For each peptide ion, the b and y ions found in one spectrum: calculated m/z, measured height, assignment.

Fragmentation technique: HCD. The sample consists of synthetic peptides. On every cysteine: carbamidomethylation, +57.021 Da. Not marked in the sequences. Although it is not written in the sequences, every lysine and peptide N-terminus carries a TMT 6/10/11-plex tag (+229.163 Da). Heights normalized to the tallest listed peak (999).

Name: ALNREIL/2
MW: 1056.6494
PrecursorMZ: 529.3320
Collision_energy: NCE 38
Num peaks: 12
132.102 211 y1
245.186 155 y2
301.207 422 b1
342.721 599 b4^2
407.243 999 b5^2
414.291 544 b2
463.785 433 b6^2
528.334 355 b3
530.330 200 y4
644.373 155 y5
757.457 289 y6
813.478 33 b5

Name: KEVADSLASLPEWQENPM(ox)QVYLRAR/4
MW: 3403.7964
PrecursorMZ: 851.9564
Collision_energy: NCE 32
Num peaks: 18
175.119 143 y1
358.739 214 b2^2
408.273 214 b3^2
443.792 143 b4^2
501.305 999 b5^2
544.821 357 b6^2
601.363 428 b7^2
632.335 143 y10^2
636.882 571 b8^2
680.398 642 b9^2
736.940 357 b10^2
849.988 214 b12^2
853.925 143 y13^2
966.973 500 y15^2
1067.031 71 y17^2
1071.578 143 b15^2
1102.549 71 y18^2
1202.608 143 y20^2

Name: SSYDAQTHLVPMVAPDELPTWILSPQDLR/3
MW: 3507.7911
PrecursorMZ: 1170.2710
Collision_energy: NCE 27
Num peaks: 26
288.203 67 y2
560.267 250 b8^2
616.809 483 b9^2
628.341 67 y5
666.343 999 b10^2
682.325 50 b4
714.870 17 b11^2
715.373 67 y6
780.390 83 b12^2
828.457 50 y7
829.924 183 b13^2
865.443 333 b14^2
890.467 33 y15^2
941.541 33 y8
971.483 33 b16^2
982.468 33 b7
1036.004 50 b17^2
1089.567 83 y19^2
1092.546 133 b18^2
1119.527 17 b8
1232.611 33 b9
1325.721 100 y11
1331.679 117 b10
1341.178 17 b22^2
1397.720 17 b23^2
1779.928 50 y15

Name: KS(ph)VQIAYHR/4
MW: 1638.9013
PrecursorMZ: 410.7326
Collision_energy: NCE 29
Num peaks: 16
156.593 40 y2^2
175.119 150 y1
238.124 60 y3^2
273.643 80 y4^2
294.218 30 b1^2
312.178 220 y2
330.185 30 y5^2
377.717 110 b2^2
427.251 150 b3^2
475.241 619 y3
491.280 999 b4^2
546.278 509 y4
547.822 230 b5^2
583.341 80 b6^2
659.362 130 y5
664.873 10 b7^2

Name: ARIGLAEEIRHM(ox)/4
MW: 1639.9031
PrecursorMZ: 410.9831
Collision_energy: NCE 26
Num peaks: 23
166.053 190 y1
229.158 40 b2^2
286.652 290 y4^2
303.112 70 y2
314.211 30 b4^2
351.174 30 y5^2
370.753 130 b5^2
406.271 350 b6^2
446.940 529 b10^3
451.213 50 y7^2
457.308 50 b2
459.213 150 y3
470.793 549 b7^2
492.626 599 b11^3
507.755 10 y8^2
535.314 999 b8^2
572.297 90 y4
591.856 80 b9^2
669.906 300 b10^2
701.340 50 y5
830.383 20 y6
940.578 10 b7
1069.620 20 b8

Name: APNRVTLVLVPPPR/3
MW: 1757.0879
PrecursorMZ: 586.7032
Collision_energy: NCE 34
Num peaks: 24
175.119 160 y1
233.642 140 y4^2
272.172 30 y2
301.207 130 b1
334.706 230 b4^2
369.224 70 y3
384.240 40 b5^2
434.764 50 b6^2
466.277 599 y4
491.306 70 b7^2
540.840 280 b8^2
565.346 180 y5
597.382 729 b9^2
646.916 999 b10^2
678.430 160 y6
695.443 90 b11^2
729.451 180 y13^2
743.969 40 b12^2
777.498 90 y7
792.495 20 b13^2
890.582 40 y8
991.630 40 y9
1090.698 30 y10
1292.825 20 b10

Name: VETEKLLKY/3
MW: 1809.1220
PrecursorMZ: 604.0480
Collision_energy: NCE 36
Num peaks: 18
329.239 440 b1
458.281 480 b2
523.318 370 b5^2
539.339 579 y2
559.329 160 b3
561.886 430 y5^2
579.860 559 b6^2
626.407 220 y6^2
636.402 549 b7^2
652.423 490 y3
676.931 470 y7^2
688.371 390 b4
741.453 999 y8^2
765.507 420 y4
1045.629 70 b5
1158.714 90 b6
1271.797 80 b7
1481.898 80 y8

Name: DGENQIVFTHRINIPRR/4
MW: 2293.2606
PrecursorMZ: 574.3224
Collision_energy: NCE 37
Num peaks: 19
175.119 999 y1
331.220 20 y2
345.197 160 b1
402.219 360 b2
428.273 80 y3
437.258 70 y10^3
470.281 80 y11^3
507.976 20 y12^3
531.261 649 b3
581.849 120 y9^2
645.304 460 b4
655.384 410 y10^2
704.918 460 y11^2
707.390 50 b16^3
761.460 120 y12^2
773.363 589 b5
886.447 60 b6
982.531 20 b15^2
985.515 30 b7

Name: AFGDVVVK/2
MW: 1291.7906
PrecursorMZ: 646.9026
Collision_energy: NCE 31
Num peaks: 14
301.207 450 b1
376.276 509 y1
448.276 200 b2
475.344 300 y2
505.297 80 b3
574.413 280 y3
620.324 999 b4
673.481 769 y4
719.393 260 b5
788.508 120 y5
818.461 350 b6
845.529 270 y6
917.529 320 b7
992.598 390 y7

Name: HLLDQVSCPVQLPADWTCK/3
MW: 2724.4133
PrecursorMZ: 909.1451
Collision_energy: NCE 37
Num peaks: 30
297.202 40 b3^2
354.716 110 b4^2
367.229 310 b1
376.276 350 y1
418.745 729 b5^2
468.279 390 b6^2
480.313 300 b2
511.795 140 b7^2
536.306 509 y2
553.779 190 y7^2
591.811 120 b8^2
593.397 270 b3
610.321 30 y8^2
637.354 529 y3
640.337 50 b9^2
689.871 40 b10^2
708.424 619 b4
753.900 30 b11^2
823.433 480 y4
836.483 500 b5
935.551 360 b6
938.460 210 y5
1009.497 100 y6
1022.583 200 b7
1106.550 999 y7
1182.614 180 b8
1219.634 100 y8
1347.693 20 y9
1378.735 50 b10
1506.794 20 b11

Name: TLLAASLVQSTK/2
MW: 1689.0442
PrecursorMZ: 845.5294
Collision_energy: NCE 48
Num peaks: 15
331.218 999 b1
376.276 240 y1
444.302 869 b2
477.323 150 y2
557.386 609 b3
564.355 180 y3
628.423 470 b4
692.414 110 y4
699.460 280 b5
786.492 270 b6
791.482 50 y5
899.576 30 b7
904.567 20 y6
991.599 20 y7
998.645 20 b8